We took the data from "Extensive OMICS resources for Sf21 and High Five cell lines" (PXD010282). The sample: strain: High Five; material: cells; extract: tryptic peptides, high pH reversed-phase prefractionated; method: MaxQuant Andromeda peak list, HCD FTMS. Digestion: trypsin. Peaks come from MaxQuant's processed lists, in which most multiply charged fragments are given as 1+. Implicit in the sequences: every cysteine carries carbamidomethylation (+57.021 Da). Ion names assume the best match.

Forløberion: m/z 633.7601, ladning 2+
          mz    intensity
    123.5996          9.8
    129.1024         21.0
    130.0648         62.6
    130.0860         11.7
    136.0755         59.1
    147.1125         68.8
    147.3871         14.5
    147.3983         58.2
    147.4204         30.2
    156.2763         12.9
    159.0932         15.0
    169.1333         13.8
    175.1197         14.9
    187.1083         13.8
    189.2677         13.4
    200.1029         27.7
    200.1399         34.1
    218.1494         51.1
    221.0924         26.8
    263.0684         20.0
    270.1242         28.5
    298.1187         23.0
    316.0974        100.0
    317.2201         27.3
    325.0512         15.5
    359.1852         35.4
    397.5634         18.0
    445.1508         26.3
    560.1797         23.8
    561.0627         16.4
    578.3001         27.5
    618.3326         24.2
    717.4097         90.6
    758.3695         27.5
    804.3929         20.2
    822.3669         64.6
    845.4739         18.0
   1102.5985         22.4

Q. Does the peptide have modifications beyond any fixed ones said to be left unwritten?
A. Yes: cyclisation to pyroglutamate on the N-terminus, oxidation on M3 and oxidation on M7.

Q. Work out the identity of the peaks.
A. 129.1024 (y1-H2O) | 130.0860 (y1-NH3) | 147.1125 (y1) | 159.0932 (Imm-W) | 200.1399 (y2-H2O) | 218.1494 (y2) | 270.1242 (a2) | 298.1187 (b2) | 317.2201 (y3) | 445.1508 (b3) | 560.1797 (b4) | 578.3001 (y5) | 758.3695 (y7-CH4SO) | 822.3669 (y7)

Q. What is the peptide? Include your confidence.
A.
1. (-17.03)-QWM(+15.99)DENM(+15.99)VAK 0.99